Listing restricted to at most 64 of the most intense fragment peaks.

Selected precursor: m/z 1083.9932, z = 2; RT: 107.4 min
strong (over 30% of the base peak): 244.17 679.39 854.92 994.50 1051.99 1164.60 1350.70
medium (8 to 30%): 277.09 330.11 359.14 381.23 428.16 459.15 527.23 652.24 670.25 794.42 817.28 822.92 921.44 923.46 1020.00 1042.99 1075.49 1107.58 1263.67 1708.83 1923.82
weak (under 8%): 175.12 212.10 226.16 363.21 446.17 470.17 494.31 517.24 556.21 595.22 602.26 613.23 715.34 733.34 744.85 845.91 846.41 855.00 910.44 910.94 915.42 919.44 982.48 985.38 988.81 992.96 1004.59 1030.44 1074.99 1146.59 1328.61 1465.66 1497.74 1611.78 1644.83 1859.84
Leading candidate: [Gln->pyro-Glu]-QAM[Oxidation]EPGGM[Oxidation]SVGLAEDGQLHPK
ID confidence: high
Chemical formula: C90H143N25O33S2
Calculated monoisotopic mass: 2165.9722 Da
Error: -0.1 ppm
Share of listed intensity explained: 85%
Protein match: Protein mahjong (mahj, Q9W2F2)
Residues: 1045-1065
Fragment annotation: 244.17 y2, 381.23 y3, 494.31 y4, 679.39 y6, 794.42 y7, 923.46 y8, 994.50 y9, 1107.58 y10, 1164.60 y11, 1263.67 y12, 1350.70 y13, 1497.74 y14, 1611.78 y16, 1708.83 y17, 854.92 y17 2+, 919.44 y18 2+, 992.96 y19 2+, 330.11 b3, 459.15 b4, 556.21 b5, 613.23 b6, 670.25 b7, 817.28 b8, 1923.82 b19, 226.16 y2-H2O, 363.21 y3-H2O, 1146.59 y11-H2O, 1644.83 y17-CH4SO, 822.92 y17-CH4SO 2+, 845.91 y17-H2O 2+, 846.41 y17-NH3 2+, 910.44 y18-H2O 2+, 910.94 y18-NH3 2+, 595.22 b6-H2O, 652.24 b7-H2O, 985.38 b10-H2O, 1051.99 prec-CH4SO 2+, 1074.99 prec-H2O 2+, 1075.49 prec-NH3 2+, 212.10 internal PGG, 277.09 internal M[Oxidation]E, 359.14 internal PGGM[Oxidation], 446.17 internal PGGM[Oxidation]S

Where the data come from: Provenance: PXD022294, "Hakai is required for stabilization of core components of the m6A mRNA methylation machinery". Species: Drosophila melanogaster. Experimental condition: strain: S2R+; material: cells; genotype: control knockdown (lacZ dsRNA). The digesting enzyme was trypsin. The spectra come from Q Exactive Plus, and fragmentation was by HCD.